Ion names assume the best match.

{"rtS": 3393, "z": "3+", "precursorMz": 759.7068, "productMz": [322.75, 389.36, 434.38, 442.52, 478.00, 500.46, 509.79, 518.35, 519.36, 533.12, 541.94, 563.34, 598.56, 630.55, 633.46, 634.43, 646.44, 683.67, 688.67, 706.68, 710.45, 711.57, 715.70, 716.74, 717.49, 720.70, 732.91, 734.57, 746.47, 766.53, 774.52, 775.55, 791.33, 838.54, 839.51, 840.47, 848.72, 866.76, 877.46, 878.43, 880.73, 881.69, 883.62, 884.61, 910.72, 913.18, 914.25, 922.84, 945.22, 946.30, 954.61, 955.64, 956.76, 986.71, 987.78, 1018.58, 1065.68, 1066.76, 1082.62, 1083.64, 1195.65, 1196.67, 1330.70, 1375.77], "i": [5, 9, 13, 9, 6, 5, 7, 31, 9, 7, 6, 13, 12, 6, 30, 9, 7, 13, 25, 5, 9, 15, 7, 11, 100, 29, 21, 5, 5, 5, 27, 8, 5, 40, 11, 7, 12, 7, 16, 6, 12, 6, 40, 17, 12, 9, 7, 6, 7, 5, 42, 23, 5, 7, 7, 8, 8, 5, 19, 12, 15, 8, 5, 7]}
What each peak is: 389.36 is y(3) +LTR, 518.35 is y(4) +E, 633.46 is y(5) +D, 746.47 is y(6) +L, 883.62 is y(7) +H, 954.61 is y(8) +A, 478.00 is y(8)^2, 598.56 is y(10)^2 +LQ, 720.70 is y(12)^2 +PM[Oxidation], 922.84 is y(15)^2 +EM[Oxidation]Q, 434.38 is b(1) +[iTRAQ8plex]-E, 563.34 is b(2) +E, 710.45 is b(3) +M[Oxidation], 838.54 is b(4) +Q, 766.53 is b(10)^2, 880.73 is b(12)^2 +LD, 945.22 is b(13)^2 +E, 500.46 is y(4)-18, 711.57 is y(12)-18^2, 442.52 is y(7)^2 or y(11)-18^3, 1082.62 is b(6) or y(9), 1195.65 is b(7) or y(10), 519.36 is y(4) isotope, 634.43 is y(5) isotope, 839.51 is b(4) isotope, 884.61 is y(7) isotope, 955.64 is y(8) isotope
Peptide call: [iTRAQ8plex]-EEM[Oxidation]QPM[Oxidation]LQAHLDELTR, 99%
Chemical formula: C88[13C]7H157N26[15N]O33S2
Monoisotopic mass: 2276.1084 Da
Error: -4.3 ppm
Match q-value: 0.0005
Protein match: Roundabout guidance receptor 2 (Robo2, A0ABK0LCL0)
Order taken from the database: P5-M6, L7-Q8, L14-R16

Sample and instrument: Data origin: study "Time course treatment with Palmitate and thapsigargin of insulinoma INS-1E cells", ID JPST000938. Species of origin: Rattus rattus. Sample details: material: INS-1E insulinoma cells; strain: INS-1E. Proteins were cut into peptides with trypsin. Run on LTQ Orbitrap Velos, fragmented with CID. Fragment tolerance: 0.5 m/z.